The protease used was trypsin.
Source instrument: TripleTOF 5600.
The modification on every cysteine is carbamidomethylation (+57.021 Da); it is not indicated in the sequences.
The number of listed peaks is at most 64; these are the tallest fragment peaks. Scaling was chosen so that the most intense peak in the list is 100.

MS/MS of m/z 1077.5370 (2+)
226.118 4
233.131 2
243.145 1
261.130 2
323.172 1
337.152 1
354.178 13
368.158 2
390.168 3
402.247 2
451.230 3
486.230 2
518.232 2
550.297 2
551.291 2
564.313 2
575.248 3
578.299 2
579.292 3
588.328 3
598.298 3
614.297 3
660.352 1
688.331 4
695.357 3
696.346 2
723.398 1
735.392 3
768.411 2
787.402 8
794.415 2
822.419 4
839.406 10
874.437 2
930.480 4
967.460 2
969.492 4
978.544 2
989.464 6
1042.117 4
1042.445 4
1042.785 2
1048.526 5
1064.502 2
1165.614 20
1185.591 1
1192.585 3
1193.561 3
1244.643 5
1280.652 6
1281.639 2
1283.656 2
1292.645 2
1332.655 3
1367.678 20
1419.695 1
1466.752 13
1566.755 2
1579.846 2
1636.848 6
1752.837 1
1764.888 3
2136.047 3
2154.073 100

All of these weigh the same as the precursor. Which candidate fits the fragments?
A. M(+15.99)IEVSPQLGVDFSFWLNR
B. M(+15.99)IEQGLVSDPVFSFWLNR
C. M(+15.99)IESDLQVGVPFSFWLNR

Best fit: B

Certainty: 99%
Assigned peaks: y3 +LNR 402.25 | y4 +W 588.33 | y5 +F 735.39 | y6 +S 822.42 | y7 +F 969.49 | y9 +PV 1165.61 | y10 +D 1280.65 | y11 +S 1367.68 | y12 +V 1466.75 | y13 +L 1579.85 | y14 +G 1636.85 | y15 +Q 1764.89 | b2 +M(+15.99)I 261.13 | b3 +E 390.17 | b4 +Q 518.23 | b5 +G 575.25 | b6 +L 688.33 | b7 +V 787.40 | b8 +S 874.44 | b9 +D 989.46 | b11 +PV 1185.59 | b12 +F 1332.66 | b13 +S 1419.70 | b14 +F 1566.76 | b15 +W 1752.84 | a2 233.13 | parent 2154.07 | internal PVFSF 578.30